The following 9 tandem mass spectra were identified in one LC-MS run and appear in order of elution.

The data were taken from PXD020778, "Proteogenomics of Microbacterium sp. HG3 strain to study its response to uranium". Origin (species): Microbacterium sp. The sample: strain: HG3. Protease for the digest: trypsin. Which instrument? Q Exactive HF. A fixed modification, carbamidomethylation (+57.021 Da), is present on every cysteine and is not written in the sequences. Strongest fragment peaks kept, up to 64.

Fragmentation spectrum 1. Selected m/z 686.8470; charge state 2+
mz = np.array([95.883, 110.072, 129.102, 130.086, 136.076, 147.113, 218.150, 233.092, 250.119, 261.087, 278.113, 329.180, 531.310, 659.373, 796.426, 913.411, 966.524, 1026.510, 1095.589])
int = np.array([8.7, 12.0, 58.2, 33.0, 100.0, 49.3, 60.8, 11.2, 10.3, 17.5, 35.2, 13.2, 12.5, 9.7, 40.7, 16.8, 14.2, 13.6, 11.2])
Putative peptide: YNEGIHQAIEAK
Assignment confidence: 99%
Error: +0.9 ppm
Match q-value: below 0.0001
Peak labels: y1 = 147.113; y2 = 218.150; y5 = 531.310; y6 = 659.373; y7 = 796.426; y9 = 966.524; y10 = 1095.589; b2 = 278.113; b8 = 913.411; b9 = 1026.510; y1-H2O = 129.102; y1-NH3 = 130.086; y3-H2O = 329.180; b2-NH3 = 261.087; a2 = 250.119; imm. H = 110.072; imm. Y = 136.076

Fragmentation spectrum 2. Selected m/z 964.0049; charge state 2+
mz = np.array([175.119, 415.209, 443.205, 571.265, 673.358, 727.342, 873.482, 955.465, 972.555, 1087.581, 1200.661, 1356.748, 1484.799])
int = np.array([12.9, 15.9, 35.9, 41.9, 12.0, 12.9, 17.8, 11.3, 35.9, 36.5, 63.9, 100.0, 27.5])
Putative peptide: FTGHQGVLDVTVSNPSIR
Assignment confidence: 90%
Error: -0.4 ppm
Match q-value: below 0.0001
Peak labels: y1 = 175.119; y6 = 673.358; y8 = 873.482; y9 = 972.555; y10 = 1087.581; y11 = 1200.661; y13 = 1356.748; y14 = 1484.799; b4 = 443.205; b5 = 571.265; b7 = 727.342; b9 = 955.465; a4 = 415.209

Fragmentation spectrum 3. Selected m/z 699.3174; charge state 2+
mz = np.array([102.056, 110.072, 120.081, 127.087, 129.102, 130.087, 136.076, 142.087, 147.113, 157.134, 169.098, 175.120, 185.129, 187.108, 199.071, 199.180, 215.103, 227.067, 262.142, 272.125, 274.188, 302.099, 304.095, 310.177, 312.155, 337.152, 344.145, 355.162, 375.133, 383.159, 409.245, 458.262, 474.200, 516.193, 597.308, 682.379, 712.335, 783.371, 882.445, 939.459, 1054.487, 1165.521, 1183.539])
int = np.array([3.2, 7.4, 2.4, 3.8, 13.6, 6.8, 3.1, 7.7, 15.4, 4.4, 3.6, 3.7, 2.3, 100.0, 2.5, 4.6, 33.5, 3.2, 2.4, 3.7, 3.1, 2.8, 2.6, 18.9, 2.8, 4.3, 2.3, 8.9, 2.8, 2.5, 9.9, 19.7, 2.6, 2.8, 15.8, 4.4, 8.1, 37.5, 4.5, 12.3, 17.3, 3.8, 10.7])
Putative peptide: DVEDGVADGMVYK
Assignment confidence: 99%
Error: +1.6 ppm
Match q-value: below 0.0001
Peak labels: y1 = 147.113; y2 = 310.177; y3 = 409.245; y5 = 597.308; y6 = 712.335; y7 = 783.371; y8 = 882.445; y9 = 939.459; y10 = 1054.487; y11 = 1183.539; b2 = 215.103; b3 = 344.145; b5 = 516.193; y1-H2O = 129.102; y1-NH3 = 130.087; y11-H2O = 1165.521; a2 = 187.108; int. DGV = 272.125; int. EDG = 302.099; int. DGM = 304.095; int. ADGM = 375.133; imm. E = 102.056; imm. Y = 136.076

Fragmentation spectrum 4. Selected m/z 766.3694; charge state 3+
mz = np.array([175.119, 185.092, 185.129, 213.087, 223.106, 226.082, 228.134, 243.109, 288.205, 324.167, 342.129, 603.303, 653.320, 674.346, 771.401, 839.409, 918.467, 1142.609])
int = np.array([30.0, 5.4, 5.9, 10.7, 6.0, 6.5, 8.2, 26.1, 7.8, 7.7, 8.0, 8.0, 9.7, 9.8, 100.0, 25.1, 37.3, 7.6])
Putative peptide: SVHLTDWPDEAQFPAADEIR
Assignment confidence: 90%
Error: +4.5 ppm
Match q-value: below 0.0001
Peak labels: y1 = 175.119; y2 = 288.205; y5 = 603.303; y6 = 674.346; y7 = 771.401; y8 = 918.467; b3 = 324.167; b6 = 653.320; b7 = 839.409; int. PD-CO = 185.092; int. PD = 213.087; int. PDE = 342.129

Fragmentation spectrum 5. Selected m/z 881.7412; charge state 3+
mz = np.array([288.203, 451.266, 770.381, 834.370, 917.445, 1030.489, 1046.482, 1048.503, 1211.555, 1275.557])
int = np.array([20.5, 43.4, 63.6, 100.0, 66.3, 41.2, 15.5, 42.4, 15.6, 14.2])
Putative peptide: REQYAADITYGTNNEFGFDYLR
Assignment confidence: 90%
Error: -0.7 ppm
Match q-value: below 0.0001
Peak labels: y2 = 288.203; y3 = 451.266; y6 = 770.381; y7 = 917.445; y8 = 1046.482; b7 = 834.370; b9 = 1048.503; b10 = 1211.555; b9-H2O = 1030.489

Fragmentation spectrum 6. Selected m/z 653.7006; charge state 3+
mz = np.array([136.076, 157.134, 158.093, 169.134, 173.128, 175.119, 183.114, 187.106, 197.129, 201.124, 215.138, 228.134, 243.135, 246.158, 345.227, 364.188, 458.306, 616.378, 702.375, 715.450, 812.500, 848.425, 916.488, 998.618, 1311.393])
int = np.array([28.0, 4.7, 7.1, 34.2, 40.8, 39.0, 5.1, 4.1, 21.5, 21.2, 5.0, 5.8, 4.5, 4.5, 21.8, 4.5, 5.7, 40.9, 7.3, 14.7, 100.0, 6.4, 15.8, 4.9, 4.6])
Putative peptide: TVYLQDGALSVPVGATLVR
Assignment confidence: 90%
Error: -1.9 ppm
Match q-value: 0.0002
Peak labels: y1 = 175.119; y6 = 616.378; y7 = 715.450; y8 = 812.500; b2 = 201.124; b3 = 364.188; b8 = 848.425; y1-NH3 = 158.093; b2-H2O = 183.114; a2 = 173.128; int. VP-CO = 169.134; int. VP = 197.129; int. TL = 215.138; int. VGA = 228.134; imm. Y = 136.076

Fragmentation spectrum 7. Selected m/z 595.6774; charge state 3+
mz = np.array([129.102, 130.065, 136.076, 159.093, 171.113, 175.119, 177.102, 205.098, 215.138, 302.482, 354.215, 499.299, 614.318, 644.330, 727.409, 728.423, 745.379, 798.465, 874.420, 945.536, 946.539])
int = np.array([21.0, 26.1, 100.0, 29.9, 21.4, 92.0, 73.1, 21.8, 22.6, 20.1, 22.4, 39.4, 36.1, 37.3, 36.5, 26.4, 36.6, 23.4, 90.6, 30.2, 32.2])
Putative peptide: RLFPLGGGFLIDGAPVR
Assignment confidence: 90%
Error: +0.4 ppm
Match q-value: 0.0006
Peak labels: y1 = 175.119; y5 = 499.299; y6 = 614.318; y7 = 727.409; b8 = 798.465; b9 = 945.536; y3-NH3 = 354.215; b9 13C = 946.539

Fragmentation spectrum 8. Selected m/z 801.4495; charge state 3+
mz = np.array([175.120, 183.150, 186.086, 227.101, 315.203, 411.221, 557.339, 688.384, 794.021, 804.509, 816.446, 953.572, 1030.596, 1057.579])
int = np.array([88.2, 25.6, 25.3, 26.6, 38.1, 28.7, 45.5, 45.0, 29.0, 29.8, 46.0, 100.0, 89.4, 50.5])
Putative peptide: LAGVRPPLPELAMGALQMPLTAR
Assignment confidence: 90%
Error: -3.0 ppm
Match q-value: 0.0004
Peak labels: y1 = 175.120; y5 = 557.339; y6 = 688.384; y7 = 816.446; y10 = 1057.579; b8 = 804.509; b10 = 1030.596; int. PE = 227.101; int. PELA = 411.221

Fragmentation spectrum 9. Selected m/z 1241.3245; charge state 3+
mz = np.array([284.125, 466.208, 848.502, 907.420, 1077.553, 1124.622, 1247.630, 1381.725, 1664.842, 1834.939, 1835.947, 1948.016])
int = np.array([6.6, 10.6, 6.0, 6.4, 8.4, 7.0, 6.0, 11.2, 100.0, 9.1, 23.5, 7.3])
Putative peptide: AGHAEPTSGVAVGLTQANLIAVPADWAFETLLFAQR
Assignment confidence: 90%
Error: +6.8 ppm
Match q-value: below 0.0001
Peak labels: y7 = 848.502; y9 = 1124.622; y11 = 1381.725; y14 = 1664.842; y16 = 1834.939; y17 = 1948.016; b5 = 466.208; b10 = 907.420; b12 = 1077.553; b14 = 1247.630; int. PAD = 284.125